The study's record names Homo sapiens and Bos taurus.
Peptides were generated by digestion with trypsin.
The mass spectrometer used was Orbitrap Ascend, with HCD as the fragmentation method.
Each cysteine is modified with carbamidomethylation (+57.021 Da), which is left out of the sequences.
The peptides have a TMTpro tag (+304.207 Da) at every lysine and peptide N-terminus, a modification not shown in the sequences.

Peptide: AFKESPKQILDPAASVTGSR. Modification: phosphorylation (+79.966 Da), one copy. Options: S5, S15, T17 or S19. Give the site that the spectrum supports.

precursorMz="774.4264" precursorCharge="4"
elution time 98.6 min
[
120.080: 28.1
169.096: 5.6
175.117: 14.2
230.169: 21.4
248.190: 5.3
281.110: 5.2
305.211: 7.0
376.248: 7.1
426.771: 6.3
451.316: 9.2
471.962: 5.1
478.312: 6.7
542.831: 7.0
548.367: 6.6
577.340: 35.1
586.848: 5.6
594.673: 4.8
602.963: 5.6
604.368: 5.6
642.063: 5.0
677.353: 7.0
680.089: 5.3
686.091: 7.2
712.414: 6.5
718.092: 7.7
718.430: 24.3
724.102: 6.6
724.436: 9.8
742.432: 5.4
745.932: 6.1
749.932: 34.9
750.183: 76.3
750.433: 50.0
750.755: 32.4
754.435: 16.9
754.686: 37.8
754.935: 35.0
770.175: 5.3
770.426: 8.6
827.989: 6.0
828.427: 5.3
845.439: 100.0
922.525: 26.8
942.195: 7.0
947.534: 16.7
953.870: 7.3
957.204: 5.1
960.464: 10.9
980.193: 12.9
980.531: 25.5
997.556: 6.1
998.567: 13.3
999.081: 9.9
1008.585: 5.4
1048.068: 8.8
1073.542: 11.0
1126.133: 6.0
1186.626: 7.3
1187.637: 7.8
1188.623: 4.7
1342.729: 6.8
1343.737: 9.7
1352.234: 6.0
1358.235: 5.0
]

Modification site S5, peptide AFKES(+79.97)PKQILDPAASVTGSR. b11³⁺ at 750.755, y9 at 845.439 and y15²⁺ at 922.525 can be matched with the modification on S5, but not with it on S15. There is a fit between b11³⁺ at 750.755, y9 at 845.439 and y15²⁺ at 922.525 and S5, and none between b11³⁺ at 750.755, y9 at 845.439 and y15²⁺ at 922.525 and T17. Checked against b11³⁺ at 750.755, y9 at 845.439 and y15²⁺ at 922.525: S5 fits, no fit for S19.

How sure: 0.99
Annotation: 120.080: immonium F, 175.117: y1, 305.211: cleaved tag, 376.248: b1, 478.312: b3²⁺, 542.831: b4²⁺, 577.340: b5-H3PO4²⁺, 677.353: y7, 712.414: b10³⁺, 749.932: precursor-H3PO4⁴⁺, 750.183: precursor-H3PO4⁴⁺ iso1, 750.433: precursor-H3PO4⁴⁺ iso2, 750.755: b11³⁺, 770.175: precursor-NH3⁴⁺, 770.426: precursor-NH3⁴⁺ iso1, 845.439: y9, 922.525: y15²⁺, 960.464: y10, 1073.542: y11, 1186.626: y12, 1187.637: y12 iso1